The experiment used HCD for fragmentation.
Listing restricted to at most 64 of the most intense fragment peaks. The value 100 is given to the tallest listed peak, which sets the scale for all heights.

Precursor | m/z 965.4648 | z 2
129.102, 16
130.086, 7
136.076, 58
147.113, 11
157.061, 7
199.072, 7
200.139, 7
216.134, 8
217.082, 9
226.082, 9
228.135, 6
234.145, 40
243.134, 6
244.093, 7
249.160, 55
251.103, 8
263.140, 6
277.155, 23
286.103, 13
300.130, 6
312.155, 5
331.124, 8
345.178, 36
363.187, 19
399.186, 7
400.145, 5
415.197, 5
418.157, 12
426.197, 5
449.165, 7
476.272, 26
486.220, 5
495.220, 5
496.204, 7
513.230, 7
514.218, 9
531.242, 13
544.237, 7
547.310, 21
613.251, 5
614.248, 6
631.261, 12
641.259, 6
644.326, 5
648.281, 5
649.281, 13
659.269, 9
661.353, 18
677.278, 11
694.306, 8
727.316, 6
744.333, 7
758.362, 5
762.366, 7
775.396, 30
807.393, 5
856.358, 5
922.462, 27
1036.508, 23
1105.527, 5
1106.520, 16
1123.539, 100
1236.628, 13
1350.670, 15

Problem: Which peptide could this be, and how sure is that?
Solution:
1) LYSSENISNFNNALESK [99%]

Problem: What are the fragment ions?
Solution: y1-H2O+ 129.102; y1-NH3+ 130.086; Y immonium 136.076; y1+ 147.113; int(SE-H2O) 199.072; int(NI-CO) 200.139; y2-H2O+ 216.134; int(SE) 217.082; int(EN-H2O) 226.082; int(NI) 228.135; y2+ 234.145; int(LE) 243.134; int(EN) 244.093; a2+ 249.160; int(YS) 251.103; b2+ 277.155; int(NNA) 300.130; int(SEN) 331.124; y3-H2O+ 345.178; y3+ 363.187; int(SSEN) 418.157; y4+ 476.272; y5+ 547.310; y6-NH3+ 644.326; y6+ 661.353; b6-NH3+ 677.278; b6+ 694.306; y7-NH3+ 758.362; y7+ 775.396; b7+ 807.393; y8+ 922.462; y9+ 1036.508; y10-H2O+ 1105.527; y10-NH3+ 1106.520; y10+ 1123.539; y11+ 1236.628; y12+ 1350.670

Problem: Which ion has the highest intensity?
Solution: The peak at m/z 1123.539 comes from y10+, that is, the last 10 residues (SNFNNALESK), charge 1+.

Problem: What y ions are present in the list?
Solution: y1, y2, y3, y4, y5, y6, y7, y8, y9, y10, y11 and y12.

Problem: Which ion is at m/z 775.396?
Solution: Identity of m/z 775.396: y7+ - the last 7 residues (NNALESK), charge 1+.

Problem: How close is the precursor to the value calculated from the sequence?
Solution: From the calculated m/z, 965.4631, an error of +1.8 ppm follows.